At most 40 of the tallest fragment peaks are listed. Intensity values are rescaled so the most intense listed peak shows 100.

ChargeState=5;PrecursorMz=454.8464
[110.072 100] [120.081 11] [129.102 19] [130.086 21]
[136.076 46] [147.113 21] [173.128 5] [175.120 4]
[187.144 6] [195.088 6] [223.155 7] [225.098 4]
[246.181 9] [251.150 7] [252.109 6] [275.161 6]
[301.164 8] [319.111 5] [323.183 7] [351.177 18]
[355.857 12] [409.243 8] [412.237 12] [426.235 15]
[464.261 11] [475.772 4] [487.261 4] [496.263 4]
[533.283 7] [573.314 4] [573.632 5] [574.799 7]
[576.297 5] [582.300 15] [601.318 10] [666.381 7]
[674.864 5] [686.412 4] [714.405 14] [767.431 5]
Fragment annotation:
ion	m/z
H immonium	110.072
y1-H2O	129.102
y1-NH3	130.086
Y immonium	136.076
y1	147.113
b2	195.088
int LH-CO	223.155
int SH	225.098
y2	246.181
int LH	251.150
b3	252.109
b6 2+	301.164
a4	323.183
b4	351.177
b10 3+	355.857
y3	409.243
b8 2+	426.235
b5	464.261
b9 2+	475.772
y9-H2O 2+	487.261
y9 2+	496.263
b10 2+	533.283
b11-H2O 2+	574.799
b6	601.318
y6	666.381
b13-H2O 2+	674.864
a7	686.412
b7	714.405
y7	767.431
Candidates: {"HGGVLHIHVDTISHTGTVYVK": "99%"}
Mass error: -0.5 ppm
Explained intensity: 84%
Cleavages seen: 15 of 20
From protein: Caper, isoform A (Caper, Q9VM49)
Residues: 517-537
Organism: Drosophila melanogaster

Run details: The analysed material came from Drosophila melanogaster. Digestion was done with trypsin. Note that the data were acquired on Q Exactive with HCD fragmentation.